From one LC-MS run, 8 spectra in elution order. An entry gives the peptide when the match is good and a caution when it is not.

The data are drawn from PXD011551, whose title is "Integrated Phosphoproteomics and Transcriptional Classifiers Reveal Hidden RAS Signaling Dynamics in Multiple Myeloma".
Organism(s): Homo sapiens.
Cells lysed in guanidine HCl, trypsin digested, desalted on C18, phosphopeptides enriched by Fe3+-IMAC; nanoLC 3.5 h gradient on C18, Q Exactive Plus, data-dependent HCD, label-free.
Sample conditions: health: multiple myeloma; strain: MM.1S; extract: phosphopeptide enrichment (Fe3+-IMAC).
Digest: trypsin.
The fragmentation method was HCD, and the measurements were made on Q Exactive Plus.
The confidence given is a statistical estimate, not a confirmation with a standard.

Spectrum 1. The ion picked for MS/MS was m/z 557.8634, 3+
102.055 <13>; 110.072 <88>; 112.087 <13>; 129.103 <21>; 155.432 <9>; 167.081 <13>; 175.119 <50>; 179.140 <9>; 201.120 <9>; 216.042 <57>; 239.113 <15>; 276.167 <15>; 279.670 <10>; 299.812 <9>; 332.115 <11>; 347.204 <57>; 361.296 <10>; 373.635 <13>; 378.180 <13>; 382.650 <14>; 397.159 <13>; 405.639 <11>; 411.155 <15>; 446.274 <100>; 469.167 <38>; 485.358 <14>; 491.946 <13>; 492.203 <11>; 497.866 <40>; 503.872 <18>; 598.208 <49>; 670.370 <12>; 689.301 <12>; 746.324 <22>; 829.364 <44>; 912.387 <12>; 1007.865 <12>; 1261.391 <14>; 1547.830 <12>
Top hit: HTDDEM(ox)T(ph)GY(ph)VATR, high
Neutral mass: 1670.568 Da
Residues whose order the peaks leave open: H1-T2, M6-T7
Peak assignments:
y1 175.119
y2 276.167
y3 347.204
y4 446.274
y5 689.301
y6 746.324
b2 239.113
b4 469.167
b5 598.208
y7-H3PO4 829.364
immonium E 102.055
immonium H 110.072
immonium R-NH3 112.087
immonium Y(ph) 216.042

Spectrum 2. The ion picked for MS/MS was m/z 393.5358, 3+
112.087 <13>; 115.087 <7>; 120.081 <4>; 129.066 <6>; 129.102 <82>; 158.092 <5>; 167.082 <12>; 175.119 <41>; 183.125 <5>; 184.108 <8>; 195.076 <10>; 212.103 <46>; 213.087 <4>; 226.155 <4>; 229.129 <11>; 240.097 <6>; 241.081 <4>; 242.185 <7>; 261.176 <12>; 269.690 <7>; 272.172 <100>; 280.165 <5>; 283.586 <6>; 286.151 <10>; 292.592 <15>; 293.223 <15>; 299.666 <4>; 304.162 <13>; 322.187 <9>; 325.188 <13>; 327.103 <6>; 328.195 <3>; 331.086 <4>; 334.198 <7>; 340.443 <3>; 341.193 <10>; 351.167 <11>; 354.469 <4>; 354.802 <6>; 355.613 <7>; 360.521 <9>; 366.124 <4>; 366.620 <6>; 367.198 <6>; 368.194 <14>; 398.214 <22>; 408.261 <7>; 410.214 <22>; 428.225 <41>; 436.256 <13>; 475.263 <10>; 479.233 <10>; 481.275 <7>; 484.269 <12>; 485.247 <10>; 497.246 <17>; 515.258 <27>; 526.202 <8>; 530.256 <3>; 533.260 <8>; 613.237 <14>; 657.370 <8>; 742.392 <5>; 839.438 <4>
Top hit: IKPNLSSS(ph)PR, medium; or IKPNLSS(ph)SPR, very low
The peaks do not settle the modification site.
Neutral mass: 1177.586 Da
Peak assignments (best match):
y1 175.119
y2 272.172
y4 526.202
y5 613.237
y9^2+ 533.260
b2 242.185
y1-NH3 158.092
y3-H3PO4 341.193
y4-H3PO4 428.225
y5-H3PO4 515.258
y7-H3PO4 742.392
y8-H3PO4 839.438
y9-H3PO4^2+ 484.269
b4-NH3 436.256
PNL internal 325.188
immonium R-NH3 112.087

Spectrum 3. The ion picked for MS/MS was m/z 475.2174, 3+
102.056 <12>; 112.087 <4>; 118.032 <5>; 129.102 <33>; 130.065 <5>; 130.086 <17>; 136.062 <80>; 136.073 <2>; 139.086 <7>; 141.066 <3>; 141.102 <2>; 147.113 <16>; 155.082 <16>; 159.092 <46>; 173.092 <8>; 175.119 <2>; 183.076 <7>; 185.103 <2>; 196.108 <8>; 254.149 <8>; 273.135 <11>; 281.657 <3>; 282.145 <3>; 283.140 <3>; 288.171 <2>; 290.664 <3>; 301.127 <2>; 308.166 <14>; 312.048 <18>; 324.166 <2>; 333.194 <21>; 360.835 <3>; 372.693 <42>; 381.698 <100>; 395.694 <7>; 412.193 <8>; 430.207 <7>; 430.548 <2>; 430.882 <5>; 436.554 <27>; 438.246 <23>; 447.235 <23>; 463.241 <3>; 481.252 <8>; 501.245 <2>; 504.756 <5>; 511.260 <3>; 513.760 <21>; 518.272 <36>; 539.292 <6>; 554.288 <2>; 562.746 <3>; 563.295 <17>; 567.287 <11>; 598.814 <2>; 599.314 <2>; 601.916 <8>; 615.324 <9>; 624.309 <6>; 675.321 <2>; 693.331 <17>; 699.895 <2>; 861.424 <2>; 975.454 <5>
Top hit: EAVREGS(ph)PANWK, high
Neutral mass: 1422.630 Da
Residues whose order the peaks leave open: E1-V3, R4-S7
Peak assignments:
y1 147.113
y2 333.194
y3 447.235
y4 518.272
y5 615.324
y5^2+ 308.166
y9^2+ 562.746
y1-H2O 129.102
y1-NH3 130.086
y3-NH3 430.207
y4-NH3 501.245
y9-H3PO4^2+ 513.760
y10-H3PO4^2+ 563.295
y11-H3PO4^2+ 598.814
b2-H2O 183.076
b3-H2O 282.145
b4-H2O 438.246
b5-H2O 567.287
b6-H2O 624.309
a1 102.056
a2 173.092
PAN internal 283.140
immonium R-NH3 112.087
immonium W 159.092
y11-H3PO4^2+ isotope 599.314

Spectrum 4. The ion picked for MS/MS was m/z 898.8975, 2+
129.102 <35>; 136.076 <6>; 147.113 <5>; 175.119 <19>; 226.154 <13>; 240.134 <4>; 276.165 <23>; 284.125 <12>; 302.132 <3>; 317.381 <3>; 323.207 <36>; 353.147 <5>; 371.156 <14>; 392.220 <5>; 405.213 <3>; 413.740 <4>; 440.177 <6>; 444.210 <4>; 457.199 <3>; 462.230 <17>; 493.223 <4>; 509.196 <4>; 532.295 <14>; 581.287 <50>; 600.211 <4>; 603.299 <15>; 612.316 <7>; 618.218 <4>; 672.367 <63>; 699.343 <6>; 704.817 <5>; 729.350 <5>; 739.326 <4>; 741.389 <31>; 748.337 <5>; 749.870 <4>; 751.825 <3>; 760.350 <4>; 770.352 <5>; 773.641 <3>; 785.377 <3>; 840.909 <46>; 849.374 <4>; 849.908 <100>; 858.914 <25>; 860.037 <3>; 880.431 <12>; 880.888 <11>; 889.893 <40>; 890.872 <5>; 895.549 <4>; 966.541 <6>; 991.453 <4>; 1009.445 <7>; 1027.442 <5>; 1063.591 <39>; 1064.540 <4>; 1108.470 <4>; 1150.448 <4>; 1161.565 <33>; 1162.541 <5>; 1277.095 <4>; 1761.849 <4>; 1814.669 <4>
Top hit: EATSSC(cam)PPKS(ph)PLGETR, high
Neutral mass: 1795.780 Da
Residues whose order the peaks leave open: E1-T3, S5-C6, P7-S10, P11-L12
Peak assignments:
y1 175.119
y2 276.165
y3 405.213
y4 462.230
y6 672.367
y10 1161.565
y10^2+ 581.287
y12^2+ 704.817
y13^2+ 748.337
b3 302.132
y7-H3PO4 741.389
y9-H3PO4 966.541
y10-H3PO4 1063.591
y10-H3PO4^2+ 532.295
y11-H3PO4^2+ 612.316
y13-H3PO4^2+ 699.343
y13-H2O^2+ 739.326
y14-H3PO4^2+ 749.870
b3-H2O 284.125
b4-H2O 371.156
b6-H2O 618.218
b10-H3PO4 1027.442
parent-H3PO4^2+ 849.908
parent-H2O^2+ 889.893
PK internal 226.154
PPK internal 323.207

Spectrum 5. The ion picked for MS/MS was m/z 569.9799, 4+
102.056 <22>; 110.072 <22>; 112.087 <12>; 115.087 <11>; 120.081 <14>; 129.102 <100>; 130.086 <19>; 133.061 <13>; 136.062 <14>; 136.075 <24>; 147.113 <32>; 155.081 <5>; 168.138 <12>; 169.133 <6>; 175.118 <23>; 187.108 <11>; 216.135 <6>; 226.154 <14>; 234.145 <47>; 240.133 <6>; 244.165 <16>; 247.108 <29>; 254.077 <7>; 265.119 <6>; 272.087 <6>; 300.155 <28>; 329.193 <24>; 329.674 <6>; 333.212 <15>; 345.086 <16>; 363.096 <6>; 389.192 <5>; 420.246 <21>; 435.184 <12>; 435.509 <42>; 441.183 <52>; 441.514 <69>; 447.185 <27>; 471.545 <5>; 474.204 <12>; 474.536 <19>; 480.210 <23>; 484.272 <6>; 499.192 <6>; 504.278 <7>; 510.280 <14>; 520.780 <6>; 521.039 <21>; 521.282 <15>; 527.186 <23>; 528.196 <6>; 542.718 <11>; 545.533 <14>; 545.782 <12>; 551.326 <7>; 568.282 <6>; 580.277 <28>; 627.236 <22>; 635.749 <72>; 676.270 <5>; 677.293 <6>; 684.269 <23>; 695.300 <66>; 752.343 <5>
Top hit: EYDHMNGSRES(ph)PVDC(cam)SVSK, medium; or EYDHMNGS(ph)RESPVDC(cam)SVSK, very low
The peaks do not settle the modification site.
Neutral mass: 2275.890 Da
Peak assignments (best match):
y1 147.113
y2 234.145
y3 333.212
y4 420.246
y5 580.277
y6 695.300
b13^3+ 528.196
y1-H2O 129.102
y1-NH3 130.086
y2-H2O 216.135
y6-H2O 677.293
y14-H3PO4^2+ 752.343
b4-H2O 527.186
a1 102.056
a2 265.119
DC(cam)S-H2O internal 345.086
DC(cam)S internal 363.096
immonium H 110.072
immonium R-NH3 112.087
immonium Y 136.075

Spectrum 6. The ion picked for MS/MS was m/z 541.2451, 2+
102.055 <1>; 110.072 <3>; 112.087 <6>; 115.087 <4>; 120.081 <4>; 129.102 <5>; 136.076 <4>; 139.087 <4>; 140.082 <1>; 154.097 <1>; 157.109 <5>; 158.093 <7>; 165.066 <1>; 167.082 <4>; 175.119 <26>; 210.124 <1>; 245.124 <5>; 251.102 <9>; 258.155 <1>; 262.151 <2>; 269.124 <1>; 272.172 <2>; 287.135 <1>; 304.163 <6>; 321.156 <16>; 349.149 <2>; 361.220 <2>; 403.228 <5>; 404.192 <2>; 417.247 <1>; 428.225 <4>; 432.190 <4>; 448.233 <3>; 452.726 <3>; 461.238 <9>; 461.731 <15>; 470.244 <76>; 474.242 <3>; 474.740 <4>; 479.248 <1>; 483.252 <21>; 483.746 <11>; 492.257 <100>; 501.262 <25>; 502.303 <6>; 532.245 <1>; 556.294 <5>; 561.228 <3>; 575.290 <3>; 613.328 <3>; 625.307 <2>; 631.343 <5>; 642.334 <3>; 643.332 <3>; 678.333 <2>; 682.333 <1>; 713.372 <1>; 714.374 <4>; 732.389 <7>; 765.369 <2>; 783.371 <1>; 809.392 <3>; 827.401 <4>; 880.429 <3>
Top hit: RTTS(ph)FFSR, medium; or RTT(ph)SFFSR, very low
The peaks do not settle the modification site.
Neutral mass: 1080.476 Da
Peak assignments (best match):
y1 175.119
y2 262.151
y4 556.294
b2 258.155
y1-H2O 157.109
y1-NH3 158.093
y2-NH3 245.124
y5-H3PO4 625.307
y7-H3PO4 827.401
b4-H3PO4 428.225
b5-H3PO4 575.290
b7-H3PO4 809.392
parent-H3PO4^2+ 492.257
parent-H2O^2+ 532.245
immonium R-NH3 112.087
immonium F 120.081

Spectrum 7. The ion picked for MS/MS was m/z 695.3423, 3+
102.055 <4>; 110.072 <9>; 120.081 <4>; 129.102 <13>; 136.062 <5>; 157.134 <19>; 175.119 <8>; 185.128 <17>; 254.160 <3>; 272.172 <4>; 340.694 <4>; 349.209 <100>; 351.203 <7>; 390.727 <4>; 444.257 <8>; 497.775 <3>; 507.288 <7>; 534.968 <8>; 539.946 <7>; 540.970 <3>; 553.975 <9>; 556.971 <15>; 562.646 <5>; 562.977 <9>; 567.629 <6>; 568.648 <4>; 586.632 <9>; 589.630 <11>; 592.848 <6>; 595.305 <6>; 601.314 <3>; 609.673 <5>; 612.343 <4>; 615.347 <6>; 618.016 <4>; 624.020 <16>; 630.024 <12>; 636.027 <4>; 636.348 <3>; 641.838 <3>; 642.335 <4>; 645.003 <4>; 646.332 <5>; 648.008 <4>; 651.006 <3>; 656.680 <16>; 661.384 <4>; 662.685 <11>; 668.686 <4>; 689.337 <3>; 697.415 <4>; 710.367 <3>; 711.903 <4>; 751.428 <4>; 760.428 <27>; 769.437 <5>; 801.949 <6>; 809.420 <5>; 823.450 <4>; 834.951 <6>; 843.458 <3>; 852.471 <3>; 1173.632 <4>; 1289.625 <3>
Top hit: ALTT(ph)PTHYKLT(ph)PRPATR, medium; or ALT(ph)TPTHYKLT(ph)PRPATR, very low
The peaks do not settle the modification site.
Neutral mass: 2083.005 Da
Peak assignments (best match):
y1 175.119
y4 444.257
y6 697.415
y6^2+ 349.209
y10^2+ 641.838
y11^2+ 710.367
y13^2+ 809.420
b2 185.128
y6-NH3^2+ 340.694
y7-H3PO4^2+ 390.727
y10-H3PO4^2+ 592.848
y11-H3PO4^2+ 661.384
y12-H3PO4^2+ 711.903
y13-H3PO4^2+ 760.428
b11-H3PO4 1289.625
a2 157.134
parent-H3PO4^3+ 662.685
parent-H2O^3+ 689.337
PR internal 254.160
immonium H 110.072
y10^2+ isotope 642.335

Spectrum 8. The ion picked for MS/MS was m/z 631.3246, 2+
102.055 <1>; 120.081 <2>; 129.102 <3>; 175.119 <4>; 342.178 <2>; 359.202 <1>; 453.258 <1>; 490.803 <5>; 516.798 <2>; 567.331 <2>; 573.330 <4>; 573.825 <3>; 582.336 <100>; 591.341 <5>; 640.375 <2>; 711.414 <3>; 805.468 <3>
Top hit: GGS(ph)LRAPALPSR, fairly high
Neutral mass: 1260.635 Da
Residues whose order the peaks leave open: G1-S3, L4-R5, P7-L9, P10-S11
Peak assignments:
y1 175.119
y3 359.202
y6 640.375
y7 711.414
y9^2+ 490.803
y3-NH3 342.178
b5-H3PO4 453.258
b9-H3PO4 805.468
parent-H3PO4^2+ 582.336